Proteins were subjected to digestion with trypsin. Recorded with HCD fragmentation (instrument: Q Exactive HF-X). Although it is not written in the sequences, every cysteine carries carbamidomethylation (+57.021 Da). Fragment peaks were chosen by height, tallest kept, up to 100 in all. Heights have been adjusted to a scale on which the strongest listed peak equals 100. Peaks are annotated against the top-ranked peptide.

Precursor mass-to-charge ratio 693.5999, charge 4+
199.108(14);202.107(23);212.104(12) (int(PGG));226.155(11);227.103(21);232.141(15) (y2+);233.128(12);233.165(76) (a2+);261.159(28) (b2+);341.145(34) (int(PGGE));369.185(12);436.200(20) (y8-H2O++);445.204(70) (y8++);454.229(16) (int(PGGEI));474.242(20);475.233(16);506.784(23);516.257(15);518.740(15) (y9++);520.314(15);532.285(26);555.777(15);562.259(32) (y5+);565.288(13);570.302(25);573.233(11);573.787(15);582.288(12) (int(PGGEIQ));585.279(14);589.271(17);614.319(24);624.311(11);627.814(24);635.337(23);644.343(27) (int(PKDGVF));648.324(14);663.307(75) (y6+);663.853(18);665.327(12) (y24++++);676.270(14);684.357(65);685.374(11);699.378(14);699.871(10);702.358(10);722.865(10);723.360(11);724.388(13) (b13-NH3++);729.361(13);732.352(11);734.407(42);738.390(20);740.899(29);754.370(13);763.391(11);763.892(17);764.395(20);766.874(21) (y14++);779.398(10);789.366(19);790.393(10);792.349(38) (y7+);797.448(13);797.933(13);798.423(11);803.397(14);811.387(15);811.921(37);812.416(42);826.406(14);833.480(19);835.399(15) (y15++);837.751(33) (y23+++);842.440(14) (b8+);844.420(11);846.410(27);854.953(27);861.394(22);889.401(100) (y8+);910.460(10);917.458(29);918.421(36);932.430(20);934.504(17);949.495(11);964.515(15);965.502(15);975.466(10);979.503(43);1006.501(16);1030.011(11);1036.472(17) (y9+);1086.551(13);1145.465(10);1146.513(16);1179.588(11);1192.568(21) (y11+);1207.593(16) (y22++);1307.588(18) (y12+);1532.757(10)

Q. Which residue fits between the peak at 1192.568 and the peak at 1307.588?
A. A difference of 115.020 is observed; it matches aspartate (D), residue mass 115.027.

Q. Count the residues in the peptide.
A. The peptide has 25 residues.

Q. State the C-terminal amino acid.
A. Arginine, symbol R.

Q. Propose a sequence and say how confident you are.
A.
* IFPGGEIQFLHPKDGVFPETSNEGR - 99%
Looks chimeric with: RQPEHVFSFVVAELGTEGSIDGNQR [z=4] - 474.24 y4+, 589.27 y5+, 648.32 b5+, 702.36 y6+, 846.41 y8+